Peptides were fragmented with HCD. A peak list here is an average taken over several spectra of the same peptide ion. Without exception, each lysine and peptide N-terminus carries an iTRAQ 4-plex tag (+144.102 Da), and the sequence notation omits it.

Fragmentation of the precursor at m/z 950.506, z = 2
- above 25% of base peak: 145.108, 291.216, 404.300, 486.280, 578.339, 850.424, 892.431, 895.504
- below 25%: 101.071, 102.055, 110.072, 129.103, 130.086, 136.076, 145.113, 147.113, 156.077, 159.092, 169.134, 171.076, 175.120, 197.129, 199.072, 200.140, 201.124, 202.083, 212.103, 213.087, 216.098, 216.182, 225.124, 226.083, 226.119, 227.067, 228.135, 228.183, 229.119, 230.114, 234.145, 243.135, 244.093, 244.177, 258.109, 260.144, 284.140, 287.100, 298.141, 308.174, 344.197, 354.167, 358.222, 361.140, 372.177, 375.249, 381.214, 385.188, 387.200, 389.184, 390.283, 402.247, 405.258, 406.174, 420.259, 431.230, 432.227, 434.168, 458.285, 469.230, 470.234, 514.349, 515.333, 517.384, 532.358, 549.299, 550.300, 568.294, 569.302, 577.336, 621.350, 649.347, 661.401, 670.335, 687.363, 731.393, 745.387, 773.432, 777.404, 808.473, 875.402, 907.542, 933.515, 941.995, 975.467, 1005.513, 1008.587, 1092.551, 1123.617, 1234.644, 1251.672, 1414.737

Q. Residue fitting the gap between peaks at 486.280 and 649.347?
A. A residue mass of 163.063, that of tyrosine (Y), matches the observed gap of 163.067.

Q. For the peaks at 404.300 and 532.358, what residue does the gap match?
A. Peak-to-peak difference 128.058; matches glutamine (Q), residue mass 128.059.

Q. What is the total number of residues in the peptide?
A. 13 residues.

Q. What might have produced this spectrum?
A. VNQYQDISFEQIK, confident

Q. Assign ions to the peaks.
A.
y1	291.22
y2	404.30
y3	532.36
y4	661.40
y5	808.47
y6	895.50
y7	1008.59
y8	1123.62
y9	1251.67
y10	1414.74
b1	244.18
b2	358.22
b3	486.28
b4	649.35
b5	777.40
b6	892.43
b7	1005.51
b8	1092.55
y3-H2O	514.35
y3-NH3	515.33
y9-NH3	1234.64
b6-NH3	875.40
a1	216.18
a3	458.29
a4	621.35
prec-NH3 2+	942.00
internal IS	201.12
internal QD-CO	216.10
internal DI	229.12
internal EQ-CO	230.11
internal QD	244.09
internal EQ	258.11
internal NQY	406.17
Q immonium	101.07
E immonium	102.06
Y immonium	136.08
tag ion	145.11

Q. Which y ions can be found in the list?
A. y1, y2, y3, y4, y5, y6, y7, y8, y9 and y10.

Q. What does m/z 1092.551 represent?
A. At m/z 1092.551 the ion is b8, which denotes the first 8 residues (VNQYQDIS), charge 1+.

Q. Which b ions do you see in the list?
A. b1, b2, b3, b4, b5, b6, b7 and b8.